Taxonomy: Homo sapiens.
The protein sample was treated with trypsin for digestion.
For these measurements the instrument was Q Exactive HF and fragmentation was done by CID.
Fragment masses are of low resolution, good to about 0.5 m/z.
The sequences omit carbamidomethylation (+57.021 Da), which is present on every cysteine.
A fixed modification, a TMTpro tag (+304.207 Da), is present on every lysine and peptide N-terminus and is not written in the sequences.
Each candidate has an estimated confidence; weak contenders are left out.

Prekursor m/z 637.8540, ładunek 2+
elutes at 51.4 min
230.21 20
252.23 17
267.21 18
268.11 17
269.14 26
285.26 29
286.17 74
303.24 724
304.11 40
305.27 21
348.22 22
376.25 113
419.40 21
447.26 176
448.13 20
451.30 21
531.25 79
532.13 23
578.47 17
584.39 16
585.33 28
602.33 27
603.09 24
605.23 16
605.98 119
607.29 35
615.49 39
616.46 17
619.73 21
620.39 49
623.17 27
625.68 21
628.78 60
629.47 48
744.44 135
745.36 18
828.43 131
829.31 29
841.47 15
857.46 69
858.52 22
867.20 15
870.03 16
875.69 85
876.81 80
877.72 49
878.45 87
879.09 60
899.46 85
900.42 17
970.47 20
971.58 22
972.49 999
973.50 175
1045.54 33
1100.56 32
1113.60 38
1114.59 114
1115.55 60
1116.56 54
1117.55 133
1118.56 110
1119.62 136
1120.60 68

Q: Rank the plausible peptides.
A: AAPAEIDQR - very strong, 99%

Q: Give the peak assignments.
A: 285.26 (y2-18), 286.17 (y2-17), 303.24 (y2), 348.22 (a1), 376.25 (b1), 419.40 (a2), 447.26 (b2), 448.13 (b2 isotope), 531.25 (y4), 532.13 (y4 isotope), 615.49 (b4), 616.46 (b4 isotope), 744.44 (b5), 745.36 (b5 isotope), 828.43 (y7), 829.31 (y7 isotope), 857.46 (b6), 858.52 (b6 isotope), 899.46 (y8), 900.42 (y8 isotope), 972.49 (b7), 973.50 (b7 isotope), 1100.56 (b8)

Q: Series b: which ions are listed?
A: b1, b2, b4, b5, b6, b7 and b8.

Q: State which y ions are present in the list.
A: y2, y4, y7 and y8.

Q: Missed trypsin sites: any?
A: There are none.

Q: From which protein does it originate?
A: DNA-binding protein SATB2 (SATB2, Q9UPW6), residues 725 to 733.